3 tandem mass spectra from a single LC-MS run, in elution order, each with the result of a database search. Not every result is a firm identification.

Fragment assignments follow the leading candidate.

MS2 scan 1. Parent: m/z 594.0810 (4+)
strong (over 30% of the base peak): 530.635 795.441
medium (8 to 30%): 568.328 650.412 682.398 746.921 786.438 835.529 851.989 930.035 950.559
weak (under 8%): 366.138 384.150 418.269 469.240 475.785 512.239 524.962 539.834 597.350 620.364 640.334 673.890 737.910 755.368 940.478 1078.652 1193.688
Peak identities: no assignments
Peptide call: none found

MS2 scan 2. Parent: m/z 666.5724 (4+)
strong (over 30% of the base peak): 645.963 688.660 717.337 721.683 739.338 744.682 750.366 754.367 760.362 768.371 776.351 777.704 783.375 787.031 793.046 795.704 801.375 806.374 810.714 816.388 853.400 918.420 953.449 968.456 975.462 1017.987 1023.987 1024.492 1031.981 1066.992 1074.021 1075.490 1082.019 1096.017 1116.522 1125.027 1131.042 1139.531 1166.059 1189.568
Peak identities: no assignments
Peptide call: not identified

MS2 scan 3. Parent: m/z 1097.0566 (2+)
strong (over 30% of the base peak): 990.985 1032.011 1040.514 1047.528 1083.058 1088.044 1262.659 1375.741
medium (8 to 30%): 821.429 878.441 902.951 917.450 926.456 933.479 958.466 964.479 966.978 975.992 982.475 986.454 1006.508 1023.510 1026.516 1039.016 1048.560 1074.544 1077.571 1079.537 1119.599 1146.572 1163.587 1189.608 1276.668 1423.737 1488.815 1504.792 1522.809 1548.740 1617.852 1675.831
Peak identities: no assignments
Peptide call: no peptide assigned

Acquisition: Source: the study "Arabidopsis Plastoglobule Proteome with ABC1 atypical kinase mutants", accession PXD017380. Taxon: Arabidopsis thaliana. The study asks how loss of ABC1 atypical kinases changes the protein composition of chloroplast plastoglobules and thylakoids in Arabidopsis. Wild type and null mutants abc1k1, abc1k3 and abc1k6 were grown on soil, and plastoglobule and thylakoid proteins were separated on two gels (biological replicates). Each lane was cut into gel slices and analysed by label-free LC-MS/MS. Sample conditions: strain: Col-0; time: 2.5 weeks growth; medium: soil, 16 hour photoperiod. Protein digestion was performed with trypsin. Spectra were acquired on Q Exactive.